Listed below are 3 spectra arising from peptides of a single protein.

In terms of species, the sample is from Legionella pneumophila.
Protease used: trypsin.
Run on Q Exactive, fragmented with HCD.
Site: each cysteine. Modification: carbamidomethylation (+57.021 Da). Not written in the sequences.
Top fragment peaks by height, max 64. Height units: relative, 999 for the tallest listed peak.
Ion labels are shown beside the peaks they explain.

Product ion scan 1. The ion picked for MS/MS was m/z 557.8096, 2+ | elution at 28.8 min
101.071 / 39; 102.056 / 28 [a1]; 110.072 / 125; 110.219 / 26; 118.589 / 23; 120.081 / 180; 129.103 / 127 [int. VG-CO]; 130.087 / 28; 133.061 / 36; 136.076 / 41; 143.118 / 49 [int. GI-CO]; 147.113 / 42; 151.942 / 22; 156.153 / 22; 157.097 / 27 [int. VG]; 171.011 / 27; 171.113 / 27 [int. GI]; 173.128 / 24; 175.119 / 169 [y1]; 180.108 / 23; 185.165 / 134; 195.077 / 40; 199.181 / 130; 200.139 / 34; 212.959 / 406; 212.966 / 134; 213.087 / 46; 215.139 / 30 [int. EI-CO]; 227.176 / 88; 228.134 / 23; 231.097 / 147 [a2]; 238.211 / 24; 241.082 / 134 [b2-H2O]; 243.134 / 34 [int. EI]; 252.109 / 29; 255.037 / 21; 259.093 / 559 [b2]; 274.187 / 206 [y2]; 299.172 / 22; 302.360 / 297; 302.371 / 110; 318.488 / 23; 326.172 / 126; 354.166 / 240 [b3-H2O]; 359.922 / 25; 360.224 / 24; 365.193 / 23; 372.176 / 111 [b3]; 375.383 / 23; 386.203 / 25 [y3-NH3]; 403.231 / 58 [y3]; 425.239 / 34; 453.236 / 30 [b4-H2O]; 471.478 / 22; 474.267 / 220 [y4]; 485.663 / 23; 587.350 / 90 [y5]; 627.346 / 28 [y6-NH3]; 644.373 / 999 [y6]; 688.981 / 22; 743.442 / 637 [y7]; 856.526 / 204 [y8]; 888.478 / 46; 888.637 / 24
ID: EEIVGIAEVR (confidence 99%)

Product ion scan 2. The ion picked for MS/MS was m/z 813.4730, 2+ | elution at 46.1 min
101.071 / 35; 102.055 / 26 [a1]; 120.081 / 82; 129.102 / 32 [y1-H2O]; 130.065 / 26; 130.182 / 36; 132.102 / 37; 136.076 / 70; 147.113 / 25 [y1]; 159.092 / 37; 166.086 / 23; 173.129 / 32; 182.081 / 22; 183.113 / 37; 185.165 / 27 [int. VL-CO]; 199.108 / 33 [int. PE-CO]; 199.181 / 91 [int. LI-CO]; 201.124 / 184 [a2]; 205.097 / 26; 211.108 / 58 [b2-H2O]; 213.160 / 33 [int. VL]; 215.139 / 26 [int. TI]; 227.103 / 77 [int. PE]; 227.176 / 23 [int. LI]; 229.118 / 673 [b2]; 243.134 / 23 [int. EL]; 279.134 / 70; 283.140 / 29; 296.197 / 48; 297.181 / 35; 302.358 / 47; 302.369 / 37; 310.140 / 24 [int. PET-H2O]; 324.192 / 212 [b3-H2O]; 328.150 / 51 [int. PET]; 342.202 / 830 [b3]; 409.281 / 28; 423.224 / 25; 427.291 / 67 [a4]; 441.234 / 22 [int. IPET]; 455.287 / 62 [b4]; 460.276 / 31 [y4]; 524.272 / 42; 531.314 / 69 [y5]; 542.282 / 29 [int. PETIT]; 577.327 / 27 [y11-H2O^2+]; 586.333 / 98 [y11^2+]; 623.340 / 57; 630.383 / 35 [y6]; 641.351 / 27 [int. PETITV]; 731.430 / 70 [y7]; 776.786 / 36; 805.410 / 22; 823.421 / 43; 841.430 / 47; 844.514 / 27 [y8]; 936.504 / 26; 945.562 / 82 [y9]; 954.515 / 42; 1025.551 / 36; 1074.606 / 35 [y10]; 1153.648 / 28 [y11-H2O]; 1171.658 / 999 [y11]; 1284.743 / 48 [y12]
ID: EVLIPETITVAELAK (confidence 99%)

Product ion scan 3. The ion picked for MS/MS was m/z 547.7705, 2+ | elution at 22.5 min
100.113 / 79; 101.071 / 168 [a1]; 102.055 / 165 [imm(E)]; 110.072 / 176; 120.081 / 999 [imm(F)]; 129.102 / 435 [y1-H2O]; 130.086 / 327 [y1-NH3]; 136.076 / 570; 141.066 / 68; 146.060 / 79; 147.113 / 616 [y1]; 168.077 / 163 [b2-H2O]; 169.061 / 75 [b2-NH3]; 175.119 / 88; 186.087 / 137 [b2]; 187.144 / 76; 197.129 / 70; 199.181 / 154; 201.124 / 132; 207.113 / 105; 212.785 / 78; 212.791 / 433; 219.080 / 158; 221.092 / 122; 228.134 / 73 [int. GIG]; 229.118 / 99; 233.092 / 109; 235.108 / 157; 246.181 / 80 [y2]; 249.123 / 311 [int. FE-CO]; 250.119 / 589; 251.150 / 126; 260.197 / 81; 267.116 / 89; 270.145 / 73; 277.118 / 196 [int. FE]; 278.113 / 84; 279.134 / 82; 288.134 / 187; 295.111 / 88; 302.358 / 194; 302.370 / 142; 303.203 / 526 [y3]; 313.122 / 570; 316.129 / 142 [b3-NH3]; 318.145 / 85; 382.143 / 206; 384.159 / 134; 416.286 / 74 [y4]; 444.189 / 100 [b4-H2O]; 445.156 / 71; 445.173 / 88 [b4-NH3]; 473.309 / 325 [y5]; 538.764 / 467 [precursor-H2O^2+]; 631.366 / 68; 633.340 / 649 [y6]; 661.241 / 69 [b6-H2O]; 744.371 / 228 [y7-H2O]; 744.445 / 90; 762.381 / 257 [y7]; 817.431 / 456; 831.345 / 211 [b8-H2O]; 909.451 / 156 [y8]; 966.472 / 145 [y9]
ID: QGFECGIGVK (confidence 99%)

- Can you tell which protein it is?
  Translation initiation factor IF-2 (infB, Q5ZRV4).

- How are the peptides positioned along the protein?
  EVLIPETITVAELAK (288-302), EEIVGIAEVR (771-780), QGFECGIGVK (836-845).

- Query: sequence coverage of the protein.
  35 of 868 residues covered (4%).